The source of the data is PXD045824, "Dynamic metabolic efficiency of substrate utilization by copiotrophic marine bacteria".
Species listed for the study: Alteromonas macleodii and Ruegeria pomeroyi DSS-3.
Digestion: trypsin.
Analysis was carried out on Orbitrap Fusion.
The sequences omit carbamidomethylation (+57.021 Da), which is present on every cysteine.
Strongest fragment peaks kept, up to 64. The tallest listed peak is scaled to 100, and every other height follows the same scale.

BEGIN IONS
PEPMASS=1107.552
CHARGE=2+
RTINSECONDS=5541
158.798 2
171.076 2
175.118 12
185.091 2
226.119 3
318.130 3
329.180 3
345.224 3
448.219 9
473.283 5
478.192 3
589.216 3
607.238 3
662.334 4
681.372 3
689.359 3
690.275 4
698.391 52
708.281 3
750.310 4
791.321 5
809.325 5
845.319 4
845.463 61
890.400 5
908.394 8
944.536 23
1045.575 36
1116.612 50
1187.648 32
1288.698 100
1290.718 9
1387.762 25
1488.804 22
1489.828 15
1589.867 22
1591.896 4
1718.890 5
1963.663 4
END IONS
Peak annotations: 175.118 -> y1+; 345.224 -> y3+; 473.283 -> y5+; 698.391 -> y7+; 845.463 -> y8+; 944.536 -> y9+; 1045.575 -> y10+; 1116.612 -> y11+; 1187.648 -> y12+; 1288.698 -> y13+; 1387.762 -> y14+; 1488.804 -> y15+; 1589.867 -> y16+; 1718.890 -> y17+; 681.372 -> y7-NH3+; 478.192 -> b5-H2O+; 607.238 -> b6-H2O+; 708.281 -> b7-H2O+; 809.325 -> b8-H2O+; 908.394 -> b9-H2O+; 226.119 -> internal PQ; 318.130 -> internal STE
Proposed peptide: GSYSTETTVTAATVFPQGAAVR
Confidence: 99%
Other contenders: none
Modifications: none | Intensity explained: 86% | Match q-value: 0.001 | Taxon: Ruegeria pomeroyi | Observed mass: 2213.089 Da | Peptide ends: one end was not made by the enzyme | Stretches of unproven order: G1-T5, P16-Q17, G18-A19, A20-V21